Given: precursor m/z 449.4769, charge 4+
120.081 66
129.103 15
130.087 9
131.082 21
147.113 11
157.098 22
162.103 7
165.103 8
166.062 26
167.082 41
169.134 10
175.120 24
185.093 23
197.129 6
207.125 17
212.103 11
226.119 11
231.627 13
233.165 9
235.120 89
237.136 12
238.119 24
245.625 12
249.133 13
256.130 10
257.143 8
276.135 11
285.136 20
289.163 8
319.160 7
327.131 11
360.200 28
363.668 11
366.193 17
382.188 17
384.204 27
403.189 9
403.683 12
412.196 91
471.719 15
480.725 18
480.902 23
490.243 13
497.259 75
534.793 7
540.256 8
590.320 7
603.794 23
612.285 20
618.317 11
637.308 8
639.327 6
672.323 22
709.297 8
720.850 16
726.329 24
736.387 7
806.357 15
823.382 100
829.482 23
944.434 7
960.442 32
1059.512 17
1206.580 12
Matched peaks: 175.120 = y1; 289.163 = y2; 360.200 = y3; 497.259 = y4; 249.133 = y4++; 612.285 = y5; 726.329 = y6; 363.668 = y6++; 823.382 = y7; 412.196 = y7++; 960.442 = y8; 480.725 = y8++; 1059.512 = y9; 1206.580 = y10; 603.794 = y10++; 672.323 = y11++; 720.850 = y12++; 480.902 = y12+++; 197.129 = b2; 709.297 = y6-NH3; 806.357 = y7-NH3; 403.189 = y7-H2O++; 403.683 = y7-NH3++; 471.719 = y8-H2O++; 169.134 = a2; 157.098 = int(PS-CO); 167.082 = int(PS-H2O); 185.093 = int(PS); 207.125 = int(PH-CO); 212.103 = int(PN); 235.120 = int(PH); 237.136 = int(VH); 238.119 = int(PSA-H2O); 256.130 = int(PSA); 285.136 = int(HF); 327.131 = int(PND); 382.188 = int(PHF); 384.204 = int(HFV); 490.243 = int(PSAPH); 618.317 = int(PHFVH); 637.308 = int(PSAPHF); 120.081 = immonium F
Match: VPSAPHFVHPNDHANR
Certainty: 0.99
Next best: none
Error: +4.2 ppm
Share of listed intensity explained: 81%
Backbone bonds with an ion: 13 of 15
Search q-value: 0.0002

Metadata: In terms of species, the sample is from Homo sapiens. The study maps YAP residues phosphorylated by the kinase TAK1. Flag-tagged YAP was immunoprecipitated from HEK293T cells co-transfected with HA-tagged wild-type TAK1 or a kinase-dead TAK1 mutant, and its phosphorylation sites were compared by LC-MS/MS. Recorded for this sample: strain: HEK293T; material: cells; genotype: Flag-YAP with HA-TAK1 overexpression; extract: anti-Flag immunoprecipitate (YAP). enzyme=trypsin. Spectra from LTQ Orbitrap Elite, fragmentation method HCD.